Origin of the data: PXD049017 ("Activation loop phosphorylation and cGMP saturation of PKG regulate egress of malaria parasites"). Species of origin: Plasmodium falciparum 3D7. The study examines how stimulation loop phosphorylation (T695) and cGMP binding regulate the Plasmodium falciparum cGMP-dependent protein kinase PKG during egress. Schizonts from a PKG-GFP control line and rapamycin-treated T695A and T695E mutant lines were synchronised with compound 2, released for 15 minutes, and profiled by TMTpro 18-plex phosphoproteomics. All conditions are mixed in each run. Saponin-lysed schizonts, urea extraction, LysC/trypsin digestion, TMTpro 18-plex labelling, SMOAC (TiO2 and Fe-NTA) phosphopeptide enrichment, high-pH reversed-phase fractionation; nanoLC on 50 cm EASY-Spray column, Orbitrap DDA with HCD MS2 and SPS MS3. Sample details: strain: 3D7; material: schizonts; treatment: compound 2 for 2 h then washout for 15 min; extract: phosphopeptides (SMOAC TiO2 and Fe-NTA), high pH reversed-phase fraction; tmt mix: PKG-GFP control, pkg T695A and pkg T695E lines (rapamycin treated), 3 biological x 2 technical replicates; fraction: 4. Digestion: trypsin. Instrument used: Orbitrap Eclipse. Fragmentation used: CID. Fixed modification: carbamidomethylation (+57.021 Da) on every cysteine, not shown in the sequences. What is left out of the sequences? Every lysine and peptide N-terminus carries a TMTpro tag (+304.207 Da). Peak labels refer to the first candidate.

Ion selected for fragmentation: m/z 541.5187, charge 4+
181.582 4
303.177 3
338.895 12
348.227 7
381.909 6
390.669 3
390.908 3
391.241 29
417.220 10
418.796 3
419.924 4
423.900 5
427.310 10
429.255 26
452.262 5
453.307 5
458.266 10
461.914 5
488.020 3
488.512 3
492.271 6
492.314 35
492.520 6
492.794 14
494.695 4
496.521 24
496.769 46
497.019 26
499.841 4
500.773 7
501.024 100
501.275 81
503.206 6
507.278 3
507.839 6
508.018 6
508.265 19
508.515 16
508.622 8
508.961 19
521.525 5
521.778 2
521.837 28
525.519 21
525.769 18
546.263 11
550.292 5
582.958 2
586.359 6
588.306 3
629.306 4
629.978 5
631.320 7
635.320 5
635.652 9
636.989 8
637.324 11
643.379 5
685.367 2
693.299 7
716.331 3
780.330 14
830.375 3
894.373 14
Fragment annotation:
303.177 y2
417.220 y3
546.263 y4
693.299 y5
780.330 y6
390.669 y6^2
894.373 y7
418.796 b2^2
423.900 b5^3
461.914 b6^3
716.331 y6-CH4SO
830.375 y7-CH4SO
503.206 y8-H2O^2
453.307 b3-H3PO4^2
521.837 b4-H3PO4^2
586.359 b5-H3PO4^2
643.379 b6-H3PO4^2
525.519 p-CH4SO^4
525.769 p-CH4SO^4+i
Match: KVS[+79.9663]HENSM[+15.9949]ENQR
Confidence: 0.99
Theoretical neutral mass: 2162.0437 Da
Precursor mass error: +0.9 ppm
Share of listed intensity explained: 21%
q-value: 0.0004
Source protein: Uncharacterized protein (PF3D7_1413700, Q8ILV8)
Location: 1029-1040
Protein's organism: Plasmodium falciparum
Neutral mass: 2162.046 Da
Residues the ladder does not order: K1-V2, S3-E5, Q11-R12